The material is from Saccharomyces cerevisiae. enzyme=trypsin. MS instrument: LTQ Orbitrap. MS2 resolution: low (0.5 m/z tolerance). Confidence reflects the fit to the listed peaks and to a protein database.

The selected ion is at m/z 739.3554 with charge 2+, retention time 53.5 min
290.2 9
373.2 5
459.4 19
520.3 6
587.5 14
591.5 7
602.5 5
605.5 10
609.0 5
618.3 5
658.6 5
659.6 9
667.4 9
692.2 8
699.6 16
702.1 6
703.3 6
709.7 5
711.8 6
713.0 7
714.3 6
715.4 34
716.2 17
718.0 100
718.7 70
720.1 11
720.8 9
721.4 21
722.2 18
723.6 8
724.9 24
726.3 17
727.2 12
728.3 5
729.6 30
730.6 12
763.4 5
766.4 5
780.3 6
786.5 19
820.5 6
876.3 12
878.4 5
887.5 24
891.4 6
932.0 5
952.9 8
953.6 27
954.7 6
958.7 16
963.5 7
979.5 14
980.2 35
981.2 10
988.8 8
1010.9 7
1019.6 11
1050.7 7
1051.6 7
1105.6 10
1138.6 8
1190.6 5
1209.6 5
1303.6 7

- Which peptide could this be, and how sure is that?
  NEEFATAQQGNIR [secure]

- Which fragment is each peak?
  - y4, 459.4
- y5, 587.5
- y6, 715.4
- y7, 786.5
- y8, 887.5
- y9, 958.7
- y10, 1105.6
- b3, 373.2
- b4, 520.3
- b7, 763.4
- b8, 891.4
- b9, 1019.6
- b11, 1190.6
- b12, 1303.6
- y6 iso1, 716.2

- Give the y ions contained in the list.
  y4, y5, y6, y7, y8, y9 and y10.

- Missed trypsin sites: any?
  None were missed.